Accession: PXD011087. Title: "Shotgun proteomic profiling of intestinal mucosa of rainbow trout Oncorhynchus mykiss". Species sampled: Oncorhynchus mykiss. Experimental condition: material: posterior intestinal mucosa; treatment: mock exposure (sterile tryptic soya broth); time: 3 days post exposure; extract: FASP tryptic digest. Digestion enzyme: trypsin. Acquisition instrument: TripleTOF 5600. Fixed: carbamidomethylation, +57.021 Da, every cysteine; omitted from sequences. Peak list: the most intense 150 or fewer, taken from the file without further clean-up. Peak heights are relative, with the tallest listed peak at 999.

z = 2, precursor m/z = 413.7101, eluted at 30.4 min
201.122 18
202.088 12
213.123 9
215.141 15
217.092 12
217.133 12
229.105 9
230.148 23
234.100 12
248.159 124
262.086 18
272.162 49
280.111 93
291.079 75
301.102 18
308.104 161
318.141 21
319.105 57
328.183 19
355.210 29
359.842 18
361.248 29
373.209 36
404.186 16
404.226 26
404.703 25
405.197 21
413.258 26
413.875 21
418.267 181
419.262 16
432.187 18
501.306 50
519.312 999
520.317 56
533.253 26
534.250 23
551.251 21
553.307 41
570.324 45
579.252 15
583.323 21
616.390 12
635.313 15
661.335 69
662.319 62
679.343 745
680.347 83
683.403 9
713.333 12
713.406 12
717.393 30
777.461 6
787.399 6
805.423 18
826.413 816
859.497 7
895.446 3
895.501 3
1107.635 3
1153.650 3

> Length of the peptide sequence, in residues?
Residues: 7.

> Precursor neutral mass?
Computed: 825.406 Da. Method: (m/z − 1.00728) × 2.

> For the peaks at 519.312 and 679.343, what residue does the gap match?
The match is cysteine (C) with carbamidomethylation: gap 160.031, residue mass 160.031.

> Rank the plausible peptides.
FCTGLTK [confident, 99%]

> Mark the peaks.
y4-NH3 2+ = 201.122, y2-H2O = 230.148, y2 = 248.159, int(CT) = 262.086, a2 = 280.111, b2 = 308.104, int(CTG) = 319.105, y3 = 361.248, int(TGLT) = 373.209, precursor-H2O 2+ = 404.703, precursor-NH3 2+ = 405.197, y4 = 418.267, int(CTGL) = 432.187, y5-H2O = 501.306, y5 = 519.312, y5 13C = 520.317, b5 = 579.252, y6-H2O = 661.335, y6-NH3 = 662.319, y6 = 679.343, y6 13C = 680.347, precursor = 826.413

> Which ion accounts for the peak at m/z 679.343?
Assignment for m/z 679.343: y6, i.e. the last 6 residues (CTGLTK), charge 1+.